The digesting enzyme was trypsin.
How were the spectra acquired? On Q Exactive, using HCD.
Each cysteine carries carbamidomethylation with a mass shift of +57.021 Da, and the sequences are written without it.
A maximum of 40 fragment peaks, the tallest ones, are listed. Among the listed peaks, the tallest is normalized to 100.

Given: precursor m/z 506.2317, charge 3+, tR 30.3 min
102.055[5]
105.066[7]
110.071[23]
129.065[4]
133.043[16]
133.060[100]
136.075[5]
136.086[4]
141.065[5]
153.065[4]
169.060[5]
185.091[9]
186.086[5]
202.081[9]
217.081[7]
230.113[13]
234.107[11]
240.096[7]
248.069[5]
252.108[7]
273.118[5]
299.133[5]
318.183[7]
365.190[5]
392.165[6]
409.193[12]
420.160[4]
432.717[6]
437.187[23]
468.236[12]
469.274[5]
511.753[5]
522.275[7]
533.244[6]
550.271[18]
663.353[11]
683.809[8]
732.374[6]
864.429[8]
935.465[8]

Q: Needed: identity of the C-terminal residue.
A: It is asparagine (N).

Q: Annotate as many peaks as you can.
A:
133.060  y1 +N
234.107  y2 +T
186.086  b2 +AN
437.187  b4 +NH
550.271  b5 +I
663.353  b6 +I
864.429  b8 +SN
432.717  b8++
935.465  b9 +A
468.236  b9++
511.753  b10++ +S
217.081  y2-NH3
169.060  b2-NH3
420.160  b4-NH3
533.244  b5-NH3
732.374  b7-H2O
683.809  b13-H2O++
409.193  a4
522.275  a5
202.081  internal-SN
248.069  internal-SC
252.108  internal-NH
273.118  internal-SNA
365.190  internal-NHI
110.071  imm(H)
133.043  imm(C(cam))

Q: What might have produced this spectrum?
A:
- ANNHIISNASCTTN - high, 99%

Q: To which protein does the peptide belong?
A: Glyceraldehyde-3-phosphate dehydrogenase (G3PD, P48812), residues 147 to 160; number of other genes with the same peptide: 2.

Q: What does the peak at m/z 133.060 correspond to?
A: Ion y1 is the peak at m/z 133.060: the last residue (N), charge 1+.

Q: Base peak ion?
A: m/z: 133.060 | Ion: y1 | Description: the last residue (N), charge 1+

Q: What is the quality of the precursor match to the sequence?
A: Calculated m/z: 506.2318; error: -0.2 ppm.